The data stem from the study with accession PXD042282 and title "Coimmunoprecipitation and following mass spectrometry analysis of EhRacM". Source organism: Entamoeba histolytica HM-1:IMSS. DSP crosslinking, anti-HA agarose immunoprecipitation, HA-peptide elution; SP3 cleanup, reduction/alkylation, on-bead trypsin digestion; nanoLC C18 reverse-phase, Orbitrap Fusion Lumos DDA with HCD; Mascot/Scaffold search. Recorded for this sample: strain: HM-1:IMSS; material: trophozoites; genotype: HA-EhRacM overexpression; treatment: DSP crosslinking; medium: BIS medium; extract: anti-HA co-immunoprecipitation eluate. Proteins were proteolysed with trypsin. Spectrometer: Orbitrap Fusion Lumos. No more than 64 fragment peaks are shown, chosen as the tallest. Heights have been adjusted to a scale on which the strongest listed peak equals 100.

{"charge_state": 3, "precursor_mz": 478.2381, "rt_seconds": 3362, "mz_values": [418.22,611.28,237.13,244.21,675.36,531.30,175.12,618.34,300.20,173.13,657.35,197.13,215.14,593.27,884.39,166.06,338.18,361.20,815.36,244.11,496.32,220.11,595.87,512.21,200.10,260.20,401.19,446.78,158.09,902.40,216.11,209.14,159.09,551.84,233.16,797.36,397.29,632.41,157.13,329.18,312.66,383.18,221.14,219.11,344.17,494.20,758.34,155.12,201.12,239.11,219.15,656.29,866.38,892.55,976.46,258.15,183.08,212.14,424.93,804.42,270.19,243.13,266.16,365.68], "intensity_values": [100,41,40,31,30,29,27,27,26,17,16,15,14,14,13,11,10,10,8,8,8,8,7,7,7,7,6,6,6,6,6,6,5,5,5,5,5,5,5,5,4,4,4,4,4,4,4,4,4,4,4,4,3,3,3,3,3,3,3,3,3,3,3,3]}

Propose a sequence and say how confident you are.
{"VHTTGDFGSIGWR": 0.99}

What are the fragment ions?
  418.22 y3+
  611.28 b6+
  237.13 b2+
  675.36 y6+
  531.30 y4+
  175.12 y1+
  618.34 y5+
  173.13 internal-SI-CO
  657.35 y6-H2O+
  593.27 b6-H2O+
  884.39 b9-H2O+
  338.18 b3+
  361.20 y2+
  815.36 b8+
  244.11 internal-GW
  401.19 y3-NH3+
  158.09 y1-NH3+
  902.40 b9+
  216.11 internal-GW-CO
  209.14 a2+
  159.09 W immonium
  797.36 b8-H2O+
  329.18 y6-H2O++
  344.17 y2-NH3+
  758.34 b7+
  201.12 internal-SI
  239.11 internal-HT
  976.46 y9-H2O+
  258.15 internal-GSI
  804.42 y7-H2O+
  266.16 y4++